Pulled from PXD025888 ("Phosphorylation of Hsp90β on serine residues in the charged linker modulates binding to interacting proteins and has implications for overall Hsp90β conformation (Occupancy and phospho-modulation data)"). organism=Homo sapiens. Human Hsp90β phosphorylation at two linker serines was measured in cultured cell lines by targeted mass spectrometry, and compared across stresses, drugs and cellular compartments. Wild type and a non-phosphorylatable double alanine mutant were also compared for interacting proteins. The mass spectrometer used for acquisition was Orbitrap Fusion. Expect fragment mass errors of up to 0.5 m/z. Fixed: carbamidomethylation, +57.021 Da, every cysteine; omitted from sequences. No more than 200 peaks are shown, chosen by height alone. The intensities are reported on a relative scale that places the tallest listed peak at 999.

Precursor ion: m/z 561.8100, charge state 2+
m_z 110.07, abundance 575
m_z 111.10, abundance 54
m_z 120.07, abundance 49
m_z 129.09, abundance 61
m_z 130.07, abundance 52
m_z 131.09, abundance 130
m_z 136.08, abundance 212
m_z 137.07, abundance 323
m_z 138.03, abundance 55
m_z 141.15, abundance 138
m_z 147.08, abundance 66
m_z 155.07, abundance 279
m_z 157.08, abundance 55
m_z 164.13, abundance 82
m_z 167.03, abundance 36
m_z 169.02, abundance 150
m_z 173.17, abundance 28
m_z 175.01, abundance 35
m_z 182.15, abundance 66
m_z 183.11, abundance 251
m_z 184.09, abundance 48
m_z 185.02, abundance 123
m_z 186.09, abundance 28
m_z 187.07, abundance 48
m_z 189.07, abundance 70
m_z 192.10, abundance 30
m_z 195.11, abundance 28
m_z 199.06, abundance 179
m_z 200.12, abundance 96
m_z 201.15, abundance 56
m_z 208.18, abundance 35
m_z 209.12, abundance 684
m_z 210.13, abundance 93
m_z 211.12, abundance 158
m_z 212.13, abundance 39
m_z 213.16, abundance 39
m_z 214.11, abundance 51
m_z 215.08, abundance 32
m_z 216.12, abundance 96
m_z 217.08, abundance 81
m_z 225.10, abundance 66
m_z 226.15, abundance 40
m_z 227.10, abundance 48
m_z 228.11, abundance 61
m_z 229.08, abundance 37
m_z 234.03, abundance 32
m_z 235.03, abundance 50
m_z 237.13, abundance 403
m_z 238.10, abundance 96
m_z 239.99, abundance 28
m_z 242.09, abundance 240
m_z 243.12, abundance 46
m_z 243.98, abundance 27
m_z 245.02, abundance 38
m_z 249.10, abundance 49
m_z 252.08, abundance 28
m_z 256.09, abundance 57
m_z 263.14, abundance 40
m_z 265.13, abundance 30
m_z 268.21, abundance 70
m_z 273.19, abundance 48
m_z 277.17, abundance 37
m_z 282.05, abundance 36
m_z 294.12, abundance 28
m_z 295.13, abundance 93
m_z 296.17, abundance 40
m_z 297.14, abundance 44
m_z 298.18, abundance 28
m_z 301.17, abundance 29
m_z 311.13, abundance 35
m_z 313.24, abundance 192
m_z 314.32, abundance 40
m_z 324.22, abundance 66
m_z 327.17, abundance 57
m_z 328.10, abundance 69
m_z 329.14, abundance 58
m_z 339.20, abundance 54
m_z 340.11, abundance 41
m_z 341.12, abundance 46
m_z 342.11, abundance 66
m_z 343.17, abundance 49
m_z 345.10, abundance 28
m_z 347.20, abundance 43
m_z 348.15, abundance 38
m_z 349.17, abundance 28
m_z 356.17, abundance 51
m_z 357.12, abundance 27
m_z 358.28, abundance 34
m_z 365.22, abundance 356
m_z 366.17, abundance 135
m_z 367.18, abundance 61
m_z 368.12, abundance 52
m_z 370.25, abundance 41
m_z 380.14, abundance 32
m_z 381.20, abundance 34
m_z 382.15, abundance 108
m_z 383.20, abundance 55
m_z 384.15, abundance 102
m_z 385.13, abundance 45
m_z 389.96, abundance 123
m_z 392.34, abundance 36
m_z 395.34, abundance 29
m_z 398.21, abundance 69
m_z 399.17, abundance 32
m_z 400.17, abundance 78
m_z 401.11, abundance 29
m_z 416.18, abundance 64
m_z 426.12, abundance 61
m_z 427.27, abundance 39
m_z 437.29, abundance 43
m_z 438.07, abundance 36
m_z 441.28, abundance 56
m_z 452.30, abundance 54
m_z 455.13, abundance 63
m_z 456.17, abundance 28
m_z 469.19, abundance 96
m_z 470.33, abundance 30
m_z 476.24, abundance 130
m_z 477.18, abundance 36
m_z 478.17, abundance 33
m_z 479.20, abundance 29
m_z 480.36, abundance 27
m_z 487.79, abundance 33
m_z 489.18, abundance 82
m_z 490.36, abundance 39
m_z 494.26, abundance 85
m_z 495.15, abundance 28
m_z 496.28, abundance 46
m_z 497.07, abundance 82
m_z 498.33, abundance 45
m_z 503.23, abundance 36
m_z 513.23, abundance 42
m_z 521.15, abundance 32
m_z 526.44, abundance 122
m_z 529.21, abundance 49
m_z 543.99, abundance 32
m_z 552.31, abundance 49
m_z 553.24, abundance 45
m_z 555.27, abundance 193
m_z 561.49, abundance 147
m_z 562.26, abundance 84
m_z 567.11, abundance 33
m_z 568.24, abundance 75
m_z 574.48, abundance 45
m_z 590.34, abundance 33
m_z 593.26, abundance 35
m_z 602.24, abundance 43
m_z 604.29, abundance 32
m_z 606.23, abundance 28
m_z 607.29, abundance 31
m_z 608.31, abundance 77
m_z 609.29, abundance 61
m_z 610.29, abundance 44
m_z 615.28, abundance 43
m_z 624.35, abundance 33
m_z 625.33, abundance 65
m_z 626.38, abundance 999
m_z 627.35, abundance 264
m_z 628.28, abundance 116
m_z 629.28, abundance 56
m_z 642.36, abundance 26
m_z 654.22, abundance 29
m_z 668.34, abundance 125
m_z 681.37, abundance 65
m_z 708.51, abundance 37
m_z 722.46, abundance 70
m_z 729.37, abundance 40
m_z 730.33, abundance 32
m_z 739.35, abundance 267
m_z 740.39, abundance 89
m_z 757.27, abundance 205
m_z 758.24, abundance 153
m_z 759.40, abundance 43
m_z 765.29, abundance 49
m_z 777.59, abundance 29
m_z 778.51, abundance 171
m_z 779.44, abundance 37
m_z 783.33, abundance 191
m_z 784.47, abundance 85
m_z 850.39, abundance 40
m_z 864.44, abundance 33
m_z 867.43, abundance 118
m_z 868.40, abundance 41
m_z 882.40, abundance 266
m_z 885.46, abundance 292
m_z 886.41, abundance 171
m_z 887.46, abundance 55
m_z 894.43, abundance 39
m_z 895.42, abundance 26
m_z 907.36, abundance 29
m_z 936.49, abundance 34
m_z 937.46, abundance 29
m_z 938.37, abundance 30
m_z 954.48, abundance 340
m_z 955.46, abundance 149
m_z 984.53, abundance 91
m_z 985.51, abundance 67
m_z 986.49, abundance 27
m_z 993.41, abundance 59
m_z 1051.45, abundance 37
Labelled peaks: 185.02: y1; 416.18: y4; 529.21: y5; 626.38: y6; 739.35: y7; 867.43: y8; 954.48: y9; 526.44: y10^2; 169.02: b2; 256.09: b3; 384.15: b4; 497.07: b5; 938.37: b10; 141.15: a2; 228.11: a3; 627.35: y6+i; 740.39: y7+i; 868.40: y8+i; 955.46: y9+i
Putative peptide: APSQLPLSGSR(+10) (prob. 99%)
Mods: a heavy SILAC label on R11; Elemental formula: C41[13C]6H81N11[15N]4O16; Precursor mass error: -1.2 ppm; Backbone bonds with an ion: 8 of 10; Protein: Kinesin-like protein KIFC1 (KIFC1, Q9BW19); Position in protein: 24-34; Neutral mass: 1121.605 Da; Residues the ladder does not order: S8-S10